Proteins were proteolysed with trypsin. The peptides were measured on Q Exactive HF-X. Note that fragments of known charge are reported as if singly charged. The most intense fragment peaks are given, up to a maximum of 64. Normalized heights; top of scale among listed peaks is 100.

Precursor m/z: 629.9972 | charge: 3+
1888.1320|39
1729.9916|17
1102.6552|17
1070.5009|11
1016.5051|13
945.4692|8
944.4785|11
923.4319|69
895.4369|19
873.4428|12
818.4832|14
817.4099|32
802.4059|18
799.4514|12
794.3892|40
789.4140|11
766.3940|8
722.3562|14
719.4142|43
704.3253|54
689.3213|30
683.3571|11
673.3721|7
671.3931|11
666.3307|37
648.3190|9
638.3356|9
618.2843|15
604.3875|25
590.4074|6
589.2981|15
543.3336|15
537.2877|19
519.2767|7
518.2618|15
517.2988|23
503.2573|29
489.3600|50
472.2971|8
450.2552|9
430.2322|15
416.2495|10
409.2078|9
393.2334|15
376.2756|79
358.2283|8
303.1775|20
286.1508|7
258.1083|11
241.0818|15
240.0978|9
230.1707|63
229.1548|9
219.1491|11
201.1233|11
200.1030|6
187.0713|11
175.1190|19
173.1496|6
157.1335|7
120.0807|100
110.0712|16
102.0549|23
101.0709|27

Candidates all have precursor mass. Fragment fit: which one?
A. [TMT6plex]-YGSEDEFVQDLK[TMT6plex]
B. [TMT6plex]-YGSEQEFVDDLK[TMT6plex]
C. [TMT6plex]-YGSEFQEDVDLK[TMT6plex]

B
Matched b and y fragment ions: 7 for A, 12 for B and 9 for C.

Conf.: 0.99
Identified fragments:
ion	m/z
imm Q	101.0709
imm E	102.0549
imm F	120.0807
tag ion	230.1707
y1	376.2756
b1	393.2334
b2	450.2552
y2	489.3600
b3-H2O	519.2767
b3	537.2877
y3	604.3875
a4	638.3356
b4-H2O	648.3190
b4	666.3307
y4	719.4142
a5	766.3940
b5	794.3892
y5	818.4832
a6	895.4369
b6	923.4319
b7	1070.5009